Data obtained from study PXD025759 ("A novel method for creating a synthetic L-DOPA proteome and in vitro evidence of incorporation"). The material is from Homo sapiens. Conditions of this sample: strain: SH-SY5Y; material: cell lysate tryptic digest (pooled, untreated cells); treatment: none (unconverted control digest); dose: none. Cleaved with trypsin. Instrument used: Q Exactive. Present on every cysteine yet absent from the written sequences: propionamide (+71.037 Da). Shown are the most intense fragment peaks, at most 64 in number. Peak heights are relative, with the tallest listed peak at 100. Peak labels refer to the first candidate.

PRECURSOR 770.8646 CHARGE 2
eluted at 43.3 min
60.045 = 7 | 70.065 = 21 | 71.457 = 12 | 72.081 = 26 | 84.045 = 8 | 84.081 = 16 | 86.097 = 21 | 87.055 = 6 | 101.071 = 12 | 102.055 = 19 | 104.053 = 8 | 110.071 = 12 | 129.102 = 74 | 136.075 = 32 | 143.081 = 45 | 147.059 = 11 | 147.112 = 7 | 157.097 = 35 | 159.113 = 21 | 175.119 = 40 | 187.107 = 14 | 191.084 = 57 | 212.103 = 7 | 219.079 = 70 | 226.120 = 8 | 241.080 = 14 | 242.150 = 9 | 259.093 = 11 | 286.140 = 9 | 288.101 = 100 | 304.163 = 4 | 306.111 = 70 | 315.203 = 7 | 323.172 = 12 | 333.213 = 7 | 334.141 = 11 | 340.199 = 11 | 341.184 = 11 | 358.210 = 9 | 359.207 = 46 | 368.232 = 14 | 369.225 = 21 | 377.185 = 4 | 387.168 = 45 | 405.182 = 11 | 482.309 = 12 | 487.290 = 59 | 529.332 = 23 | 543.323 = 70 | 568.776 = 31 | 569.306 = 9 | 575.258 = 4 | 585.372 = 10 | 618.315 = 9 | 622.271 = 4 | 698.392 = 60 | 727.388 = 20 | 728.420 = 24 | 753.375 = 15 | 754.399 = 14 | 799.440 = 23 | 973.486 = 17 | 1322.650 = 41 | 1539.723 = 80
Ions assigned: 175.119 -> y1 +R, 359.207 -> y3 +PS, 698.392 -> y6 +PNK, 799.440 -> y7 +T, 973.486 -> y8 +C, 568.776 -> y9(2+) +Y, 618.315 -> y10(2+) +V, 1322.650 -> y11 +S, 219.079 -> b2 +SM, 306.111 -> b3 +S, 405.182 -> b4 +V, 341.184 -> y6-NH3(2+), 288.101 -> b3-H2O, 387.168 -> b4-H2O, 60.045 -> a1, 191.084 -> a2, 377.185 -> a4, 159.113 -> internal SV-CO, 187.107 -> internal SV, 212.103 -> internal PN, 340.199 -> internal PNK, 70.065 -> imm(P), 72.081 -> imm(V), 84.081 -> imm(K-NH3), 87.055 -> imm(N), 104.053 -> imm(M), 136.075 -> imm(Y)
Best hit: SMSVYCTPNKPSR
Estimated probability: 99%
Modifications: only the fixed ones
Formula: C64H105N19O21S2
Error: -1.8 ppm
Bond coverage: 8 of 12
From protein: Sarcoplasmic/endoplasmic reticulum calcium ATPase 2 (ATP2A2, P16615)
Organism: Homo sapiens
Measured neutral mass: 1539.715 Da
Residues the ladder does not order: S1-M2, P8-K10, P11-S12